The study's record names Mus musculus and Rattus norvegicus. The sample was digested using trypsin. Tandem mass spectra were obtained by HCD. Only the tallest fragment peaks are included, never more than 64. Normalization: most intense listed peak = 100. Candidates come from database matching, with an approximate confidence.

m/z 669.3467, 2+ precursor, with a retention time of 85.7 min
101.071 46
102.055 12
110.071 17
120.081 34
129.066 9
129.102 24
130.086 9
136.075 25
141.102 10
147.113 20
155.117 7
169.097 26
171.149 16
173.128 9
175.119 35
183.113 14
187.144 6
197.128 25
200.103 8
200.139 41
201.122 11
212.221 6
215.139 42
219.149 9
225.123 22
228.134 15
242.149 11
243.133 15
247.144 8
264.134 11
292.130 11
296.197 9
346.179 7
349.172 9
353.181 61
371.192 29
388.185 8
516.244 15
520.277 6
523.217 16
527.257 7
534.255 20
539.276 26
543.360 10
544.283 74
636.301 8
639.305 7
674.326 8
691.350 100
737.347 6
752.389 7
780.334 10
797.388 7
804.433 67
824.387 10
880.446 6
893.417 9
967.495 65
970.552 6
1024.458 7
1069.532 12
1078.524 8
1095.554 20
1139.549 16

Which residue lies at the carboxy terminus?
R, arginine.

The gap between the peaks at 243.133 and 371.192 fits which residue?
Here the gap is 128.059, a match for glutamine (Q) with its residue mass of 128.059.

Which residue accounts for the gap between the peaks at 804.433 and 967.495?
A residue mass of 163.063, that of tyrosine (Y), matches the observed gap of 163.062.

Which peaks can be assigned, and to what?
- 175.119: y1
- 544.283: y5
- 691.350: y6
- 346.179: y6(2+)
- 804.433: y7
- 967.495: y8
- 1095.554: y9
- 243.133: b2
- 371.192: b3
- 534.255: b4
- 527.257: y5-17
- 264.134: y5-17(2+)
- 674.326: y6-17
- 1078.524: y9-17
- 539.276: y9-18(2+)
- 225.123: b2-18
- 353.181: b3-18
- 516.244: b4-18
- 102.055: a1
- 215.139: a2
- 242.149: internal-IQ
- 292.130: internal-QY
- 101.071: Imm-Q
- 120.081: Imm-F
- 136.075: Imm-Y

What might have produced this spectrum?
  EIQYIFPNASR (very strong, 99%)

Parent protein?
Cholesterol transporter ABCA5 (Abca5, Q8K448, Mus musculus), residues 1549 to 1559; number of other genes with the same peptide: 1.

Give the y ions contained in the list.
y1, y5, y6, y7, y8 and y9.

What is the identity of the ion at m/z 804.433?
m/z 804.433 is y7: the last 7 residues (IFPNASR), charge 1+.

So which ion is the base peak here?
Peak at m/z 691.350, assigned y6: the last 6 residues (FPNASR), charge 1+.